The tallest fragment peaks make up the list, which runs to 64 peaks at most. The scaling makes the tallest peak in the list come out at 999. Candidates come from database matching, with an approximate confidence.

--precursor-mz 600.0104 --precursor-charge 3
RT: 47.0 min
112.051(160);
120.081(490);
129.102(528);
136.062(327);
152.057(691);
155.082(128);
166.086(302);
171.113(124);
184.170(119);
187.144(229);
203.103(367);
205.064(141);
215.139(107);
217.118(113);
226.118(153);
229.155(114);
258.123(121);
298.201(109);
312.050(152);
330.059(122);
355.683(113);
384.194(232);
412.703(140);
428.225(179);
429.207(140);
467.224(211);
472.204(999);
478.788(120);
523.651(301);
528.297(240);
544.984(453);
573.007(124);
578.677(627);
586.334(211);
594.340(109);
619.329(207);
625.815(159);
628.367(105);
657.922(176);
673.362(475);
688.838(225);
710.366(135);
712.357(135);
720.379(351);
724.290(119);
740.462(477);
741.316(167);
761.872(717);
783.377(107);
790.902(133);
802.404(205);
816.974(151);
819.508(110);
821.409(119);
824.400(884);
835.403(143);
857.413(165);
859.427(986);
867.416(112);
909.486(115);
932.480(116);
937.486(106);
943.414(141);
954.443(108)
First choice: M(+15.99)GNPKVKAHGKKVLGAF
Confidence: 0.90
Molecular formula: C81H136N24O20S | Monoisotopic mass: 1797.0083 Da | Share of listed intensity explained: 16% | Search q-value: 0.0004 | Observed mass: 1797.009 Da
Annotation:
Imm-F: 120.081
y1: 166.086
b2: 205.064
y9²⁺: 478.788
precursor-CH4SO³⁺: 578.677
precursor-NH3³⁺: 594.340
y14²⁺: 740.462
b16²⁺: 816.974
y8: 819.508

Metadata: Biological source: Homo sapiens. The sample: extract: HLA-I bound peptides (immunoprecipitation). The peptides were not produced by a protease digestion step. Note that the data were acquired on Orbitrap Fusion Lumos with HCD fragmentation.